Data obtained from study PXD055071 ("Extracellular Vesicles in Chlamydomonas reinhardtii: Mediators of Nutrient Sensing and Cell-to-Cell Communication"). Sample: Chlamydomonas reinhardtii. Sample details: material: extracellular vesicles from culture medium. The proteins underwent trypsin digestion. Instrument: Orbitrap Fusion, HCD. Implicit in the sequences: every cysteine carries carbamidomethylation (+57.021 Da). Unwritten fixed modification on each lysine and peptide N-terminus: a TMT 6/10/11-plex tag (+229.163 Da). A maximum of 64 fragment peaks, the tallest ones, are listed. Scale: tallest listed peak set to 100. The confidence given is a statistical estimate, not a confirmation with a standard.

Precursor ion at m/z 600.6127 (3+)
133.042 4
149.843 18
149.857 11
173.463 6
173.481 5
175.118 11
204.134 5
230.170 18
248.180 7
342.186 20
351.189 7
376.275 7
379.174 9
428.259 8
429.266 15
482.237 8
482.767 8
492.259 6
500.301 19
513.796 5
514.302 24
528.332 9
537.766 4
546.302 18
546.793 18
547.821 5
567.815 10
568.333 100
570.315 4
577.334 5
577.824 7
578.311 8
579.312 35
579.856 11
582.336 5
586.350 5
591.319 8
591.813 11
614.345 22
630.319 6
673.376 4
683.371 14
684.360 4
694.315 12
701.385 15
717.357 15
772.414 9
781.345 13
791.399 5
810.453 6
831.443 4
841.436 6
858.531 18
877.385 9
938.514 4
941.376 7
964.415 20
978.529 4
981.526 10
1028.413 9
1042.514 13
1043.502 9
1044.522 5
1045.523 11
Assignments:
mz,ion
133.042,imm C(cam)
175.118,y1
230.170,cleaved tag
379.174,y3
428.259,y4-CH4SO
429.266,b3
492.259,y4
500.301,b4
586.350,a5
614.345,b5
630.319,y6-CH4SO
683.371,b6-H2O
694.315,y6
772.414,b7
781.345,y7
841.436,b8-H2O
877.385,y8-CH4SO
941.376,y8
964.415,y9-CH4SO
1028.413,y9
Sequence: AGAANSASCSSDLGM[Oxidation]R
Certainty: 0.99
Modified residues: oxidation on M15
Error: +1.2 ppm
Bonds covered: 10 of 15
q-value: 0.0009
Protein's organism: Chlamydomonas reinhardtii
Order not shown by the fragments: A1-A3, S6-A7, S11-D12, G14-M15